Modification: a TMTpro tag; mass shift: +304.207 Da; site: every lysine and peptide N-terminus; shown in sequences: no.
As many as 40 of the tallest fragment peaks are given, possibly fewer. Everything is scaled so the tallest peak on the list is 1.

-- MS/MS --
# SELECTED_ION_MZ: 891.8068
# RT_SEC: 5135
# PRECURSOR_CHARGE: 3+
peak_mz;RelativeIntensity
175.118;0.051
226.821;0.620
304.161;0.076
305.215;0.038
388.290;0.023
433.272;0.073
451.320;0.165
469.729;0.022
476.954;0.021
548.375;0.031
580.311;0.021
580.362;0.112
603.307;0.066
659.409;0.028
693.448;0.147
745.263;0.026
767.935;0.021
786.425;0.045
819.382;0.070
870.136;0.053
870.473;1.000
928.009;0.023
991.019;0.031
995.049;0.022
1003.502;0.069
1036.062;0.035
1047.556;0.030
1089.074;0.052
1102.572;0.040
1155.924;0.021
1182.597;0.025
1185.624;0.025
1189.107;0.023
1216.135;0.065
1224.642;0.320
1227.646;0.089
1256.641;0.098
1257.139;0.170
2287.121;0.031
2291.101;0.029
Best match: QM[Oxidation]LGEEMKVIASELGEER 0.99
Modifications: oxidation on M2 | Elemental formula: C101[13C]14H195N25[15N]4O38S2 | Error: -0.9 ppm | Explained intensity: 44% | Bond coverage: 10 of 17 | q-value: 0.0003
Annotated peaks: 175.118 (y1); 304.161 (y2); 305.215 (tag ion); 433.272 (b1); 580.311 (b2); 603.307 (y5); 767.935 (y11(2+)); 786.425 (b8(2+)); 819.382 (y7); 870.473 (prec-CH4SO(3+)); 928.009 (b11(2+)); 991.019 (y15(2+)); 1003.502 (y9); 1036.062 (b13(2+)); 1047.556 (y16(2+)); 1102.572 (y10); 1185.624 (b16(2+))

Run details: Protein digestion was performed with trypsin. The measurements were made on Orbitrap Fusion Lumos.